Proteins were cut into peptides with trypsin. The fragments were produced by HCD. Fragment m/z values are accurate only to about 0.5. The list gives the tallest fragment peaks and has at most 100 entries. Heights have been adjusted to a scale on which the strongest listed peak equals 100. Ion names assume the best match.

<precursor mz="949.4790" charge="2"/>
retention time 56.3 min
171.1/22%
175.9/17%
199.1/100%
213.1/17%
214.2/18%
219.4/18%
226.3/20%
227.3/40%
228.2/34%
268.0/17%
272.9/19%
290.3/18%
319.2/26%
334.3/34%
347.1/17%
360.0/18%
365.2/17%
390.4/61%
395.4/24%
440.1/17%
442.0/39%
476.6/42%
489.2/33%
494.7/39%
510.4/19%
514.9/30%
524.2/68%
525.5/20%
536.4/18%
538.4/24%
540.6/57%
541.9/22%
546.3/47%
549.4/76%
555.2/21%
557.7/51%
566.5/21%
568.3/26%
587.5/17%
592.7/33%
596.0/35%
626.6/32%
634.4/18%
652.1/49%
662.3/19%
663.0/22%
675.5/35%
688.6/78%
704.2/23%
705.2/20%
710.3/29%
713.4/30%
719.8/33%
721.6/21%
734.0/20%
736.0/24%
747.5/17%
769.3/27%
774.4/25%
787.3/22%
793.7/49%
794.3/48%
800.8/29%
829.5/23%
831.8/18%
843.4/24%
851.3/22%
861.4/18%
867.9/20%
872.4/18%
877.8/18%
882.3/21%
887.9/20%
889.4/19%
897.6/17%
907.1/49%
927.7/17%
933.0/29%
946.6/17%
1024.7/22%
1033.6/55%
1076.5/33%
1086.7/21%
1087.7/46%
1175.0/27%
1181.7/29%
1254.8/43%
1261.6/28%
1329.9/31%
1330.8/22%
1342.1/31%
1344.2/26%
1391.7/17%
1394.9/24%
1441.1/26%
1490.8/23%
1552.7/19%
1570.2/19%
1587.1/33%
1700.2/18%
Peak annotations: 171.1 = a2, 199.1 = b2, 347.1 = y3, 510.4 = a5, 538.4 = b5, 546.3 = y5, 747.5 = b7-H2O, 794.3 = y14 2+, 1261.6 = y11
Candidates, best first:
1. VVLPEVQTQQDDAQKAE (fairly high)
PTMs: none
Chemical formula: C80H132N22O31
Backbone bonds with an ion: 6 of 16
Observed mass: 1896.943 Da
Order not shown by the fragments: P4-E5, Q7-D12, A13-Q14, K15-E17